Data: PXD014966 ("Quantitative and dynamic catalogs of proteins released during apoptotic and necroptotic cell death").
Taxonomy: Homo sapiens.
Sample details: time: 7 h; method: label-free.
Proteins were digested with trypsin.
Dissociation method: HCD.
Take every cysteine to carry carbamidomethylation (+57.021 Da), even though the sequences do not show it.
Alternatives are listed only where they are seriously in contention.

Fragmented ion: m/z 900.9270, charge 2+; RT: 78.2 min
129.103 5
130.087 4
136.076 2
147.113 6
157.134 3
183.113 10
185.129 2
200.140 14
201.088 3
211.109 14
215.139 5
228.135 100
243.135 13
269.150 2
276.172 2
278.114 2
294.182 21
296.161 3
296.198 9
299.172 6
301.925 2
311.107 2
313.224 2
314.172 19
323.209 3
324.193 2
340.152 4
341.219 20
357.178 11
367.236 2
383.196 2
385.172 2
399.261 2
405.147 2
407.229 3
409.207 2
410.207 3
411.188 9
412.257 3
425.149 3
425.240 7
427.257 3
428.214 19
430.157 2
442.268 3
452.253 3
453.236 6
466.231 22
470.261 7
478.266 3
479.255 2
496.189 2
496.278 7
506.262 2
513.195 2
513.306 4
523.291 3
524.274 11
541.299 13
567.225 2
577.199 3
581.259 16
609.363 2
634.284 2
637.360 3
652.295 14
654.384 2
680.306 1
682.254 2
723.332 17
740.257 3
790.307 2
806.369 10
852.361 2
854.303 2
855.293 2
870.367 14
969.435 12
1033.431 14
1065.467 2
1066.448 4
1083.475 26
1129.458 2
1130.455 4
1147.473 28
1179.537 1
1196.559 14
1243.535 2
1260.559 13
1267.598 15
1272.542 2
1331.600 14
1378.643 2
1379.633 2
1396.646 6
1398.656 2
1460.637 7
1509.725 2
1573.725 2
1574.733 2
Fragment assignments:
129.103,y1-H2O+
130.087,y1-NH3+
136.076,immonium Y
147.113,y1+
157.134,internal-AI-CO
185.129,internal-AI
200.140,a2+
201.088,internal-EA
211.109,b2-NH3+
215.139,internal-LE-CO
228.135,b2+
243.135,internal-LE
276.172,y2-H2O+
278.114,internal-NY
294.182,y2+
296.161,internal-LEA-H2O
299.172,internal-AIN
311.107,internal-YM[+15.9949]
313.224,a3+
314.172,internal-LEA
323.209,b3-H2O+
324.193,b3-NH3+
341.219,b3+
357.178,internal-NLE
405.147,internal-M[+15.9949]AAD
409.207,y3+
425.149,internal-NYM[+15.9949]
427.257,internal-LEAI
428.214,internal-NLEA
442.268,a4+
452.253,b4-H2O+
453.236,b4-NH3+
466.231,y4+
470.261,b4+
496.189,internal-NYM[+15.9949]A
513.306,a5+
523.291,b5-H2O+
524.274,b5-NH3+
541.299,b5+
581.259,y5+
634.284,y6-H2O+
637.360,b6-NH3+
652.295,y6+
654.384,b6+
723.332,y7+
806.369,y8-CH4SO+
852.361,y8-H2O+
870.367,y8+
969.435,y9-CH4SO+
1033.431,y9+
1083.475,y10-CH4SO+
1129.458,y10-H2O+
1130.455,y10-NH3+
1147.473,y10+
1196.559,y11-CH4SO+
1243.535,y11-NH3+
1260.559,y11+
1267.598,y12-CH4SO+
1331.600,y12+
1396.646,y13-CH4SO+
1460.637,y13+
1509.725,y14-CH4SO+
1573.725,y14+
1574.733,y14+ isotope
Possible peptides:
1) LNLEAINYM[+15.9949]AADGDFK: very high
Modifications: oxidation on M9
Intensity explained: 85%
Bond coverage: 14 of 15
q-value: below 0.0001
Protein match: Galectin-1 (LGALS1, P09382)
Protein positions: 113-128
Observed mass: 1799.839 Da